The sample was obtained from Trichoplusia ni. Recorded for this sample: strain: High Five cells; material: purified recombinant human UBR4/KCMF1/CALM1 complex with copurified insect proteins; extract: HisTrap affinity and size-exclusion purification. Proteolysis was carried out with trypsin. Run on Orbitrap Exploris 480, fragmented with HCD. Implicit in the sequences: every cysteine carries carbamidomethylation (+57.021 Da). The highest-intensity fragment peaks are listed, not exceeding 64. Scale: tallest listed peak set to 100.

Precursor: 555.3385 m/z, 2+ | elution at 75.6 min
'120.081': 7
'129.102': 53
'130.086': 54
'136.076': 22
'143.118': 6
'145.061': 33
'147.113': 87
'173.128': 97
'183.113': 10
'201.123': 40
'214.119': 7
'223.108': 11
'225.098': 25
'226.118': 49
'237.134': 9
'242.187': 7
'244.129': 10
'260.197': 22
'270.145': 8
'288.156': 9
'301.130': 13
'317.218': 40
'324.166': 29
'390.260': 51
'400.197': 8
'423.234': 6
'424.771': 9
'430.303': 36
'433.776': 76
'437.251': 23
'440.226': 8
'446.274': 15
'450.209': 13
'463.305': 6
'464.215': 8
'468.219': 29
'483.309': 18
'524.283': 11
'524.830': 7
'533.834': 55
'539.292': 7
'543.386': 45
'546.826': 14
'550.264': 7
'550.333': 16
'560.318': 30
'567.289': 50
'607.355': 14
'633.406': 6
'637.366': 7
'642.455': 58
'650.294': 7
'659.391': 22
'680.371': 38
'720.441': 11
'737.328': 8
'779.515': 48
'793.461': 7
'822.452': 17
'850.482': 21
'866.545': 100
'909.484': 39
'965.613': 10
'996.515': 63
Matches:
1) (+43.01)-TVSHVIIGLK (confidence 90%)
Modifications: carbamylation on the N-terminus | Theoretical neutral mass: 1108.6604 Da | Explained intensity: 65% | Backbone bonds with an ion: 9 of 9 | Species: Trichoplusia ni | Observed mass: 1108.662 Da
Fragment annotation:
y1-H2O	129.102
y1-NH3	130.086
b1	145.061
y1	147.113
int SH	225.098
b2-H2O	226.118
int HV	237.134
y2-H2O	242.187
b2	244.129
y2	260.197
y3	317.218
int VSH	324.166
y7^2+	390.260
int VSHV	423.234
y8-H2O^2+	424.771
y4	430.303
y8^2+	433.776
int SHVI	437.251
a4	440.226
b4-H2O	450.209
int HVII	463.305
b4	468.219
y9^2+	483.309
a5	539.292
y5	543.386
parent-NH3^2+	546.826
b5	567.289
y6	642.455
b6	680.371
y7	779.515
b7	793.461
b8	850.482
y8	866.545
y9	965.613